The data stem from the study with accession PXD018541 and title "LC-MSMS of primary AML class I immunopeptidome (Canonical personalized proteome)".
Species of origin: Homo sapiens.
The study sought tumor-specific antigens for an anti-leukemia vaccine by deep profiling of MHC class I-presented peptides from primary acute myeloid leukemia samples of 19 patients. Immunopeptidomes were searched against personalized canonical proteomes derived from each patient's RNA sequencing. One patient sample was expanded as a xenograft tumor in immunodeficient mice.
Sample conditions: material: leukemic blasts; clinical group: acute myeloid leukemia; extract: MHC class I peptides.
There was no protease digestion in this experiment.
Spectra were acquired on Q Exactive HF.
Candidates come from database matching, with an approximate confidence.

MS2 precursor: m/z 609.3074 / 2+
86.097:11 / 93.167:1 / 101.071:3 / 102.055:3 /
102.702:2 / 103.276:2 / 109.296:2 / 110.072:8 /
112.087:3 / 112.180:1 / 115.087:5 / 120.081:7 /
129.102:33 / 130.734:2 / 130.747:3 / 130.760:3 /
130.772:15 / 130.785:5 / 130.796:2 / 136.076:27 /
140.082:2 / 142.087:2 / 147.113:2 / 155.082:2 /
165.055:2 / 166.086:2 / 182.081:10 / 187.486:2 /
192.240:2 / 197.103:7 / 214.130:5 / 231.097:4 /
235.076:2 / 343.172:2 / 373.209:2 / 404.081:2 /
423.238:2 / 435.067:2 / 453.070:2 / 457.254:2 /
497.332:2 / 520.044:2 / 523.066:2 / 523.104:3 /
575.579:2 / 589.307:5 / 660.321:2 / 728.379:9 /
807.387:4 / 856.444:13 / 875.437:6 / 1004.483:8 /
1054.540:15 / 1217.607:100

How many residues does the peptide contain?
Peptide length = 9 residues.

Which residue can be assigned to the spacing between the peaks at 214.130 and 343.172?
The residue matching the gap of 129.042 is glutamate (E), residue mass 129.043.

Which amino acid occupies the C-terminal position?
The residue is tyrosine (Y).

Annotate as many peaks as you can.
182.081 (y1 +Y) | 728.379 (y5) | 875.437 (y6 +F) | 1004.483 (y7 +E) | 214.130 (b2 +GR) | 343.172 (b3 +E) | 589.307 (b5 +FV) | 373.209 (b6^2 +R) | 197.103 (b2-NH3) | 856.444 (b7-NH3) | 1217.607 (precursor) | 101.071 (Q immonium) | 102.055 (E immonium) | 112.087 (R-NH3 immonium) | 120.081 (F immonium) | 136.076 (Y immonium)

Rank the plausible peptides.
GREFVRQYY, 0.99

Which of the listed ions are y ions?
y1, y5, y6 and y7.

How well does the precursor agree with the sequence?
Error +1.1 ppm vs. calculated m/z 609.3067.